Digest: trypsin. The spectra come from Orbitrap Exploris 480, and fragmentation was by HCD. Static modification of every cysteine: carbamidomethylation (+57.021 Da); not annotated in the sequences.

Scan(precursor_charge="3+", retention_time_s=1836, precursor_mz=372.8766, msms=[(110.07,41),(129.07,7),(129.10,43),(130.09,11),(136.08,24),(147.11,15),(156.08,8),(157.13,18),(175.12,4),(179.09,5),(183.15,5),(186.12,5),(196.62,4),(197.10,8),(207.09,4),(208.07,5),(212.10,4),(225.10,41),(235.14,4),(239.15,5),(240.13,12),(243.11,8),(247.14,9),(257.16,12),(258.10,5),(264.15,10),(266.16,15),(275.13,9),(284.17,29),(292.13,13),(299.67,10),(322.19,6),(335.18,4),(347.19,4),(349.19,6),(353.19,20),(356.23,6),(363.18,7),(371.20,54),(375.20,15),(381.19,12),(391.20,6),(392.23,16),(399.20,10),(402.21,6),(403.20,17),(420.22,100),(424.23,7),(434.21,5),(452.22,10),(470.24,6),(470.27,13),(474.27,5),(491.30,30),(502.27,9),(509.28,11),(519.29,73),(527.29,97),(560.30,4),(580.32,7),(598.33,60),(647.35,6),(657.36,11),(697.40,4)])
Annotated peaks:
- y1 +K, 147.11
- y2 +H, 284.17
- y3 +S, 371.20
- y4 +V, 470.27
- y5 +G, 527.29
- y5^2, 264.15
- y6 +A, 598.33
- y6^2, 299.67
- y7 +V, 697.40
- b2 +KG, 186.12
- b3 +A, 257.16
- b4 +Y, 420.22
- b5 +V, 519.29
- b7 +AG, 647.35
- y1-H2O, 129.10
- y1-NH3, 130.09
- y2-H2O, 266.16
- y3-H2O, 353.19
- y5-H2O, 509.28
- y6-H2O, 580.32
- b3-H2O, 239.15
- b3-NH3, 240.13
- b4-H2O, 402.21
- b4-NH3, 403.20
- b5-NH3, 502.27
- a4, 392.23
- a5, 491.30
- internal-GA, 129.07
- internal-SH-CO, 197.10
- internal-SH-H2O, 207.09
- internal-SH, 225.10
- internal-GAY, 292.13
- internal-GVSH, 381.19
- internal-GAYV, 391.20
- immonium H, 110.07
- immonium Y, 136.08
What it could be:
#1 KGAYVAGVSHK, probability 99%
Modifications: none; Mass error: -0.7 ppm; Matched intensity: 81%; Bonds covered: 9 of 10; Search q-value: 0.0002; Observed mass: 1115.608 Da; Residues the ladder does not order: K1-G2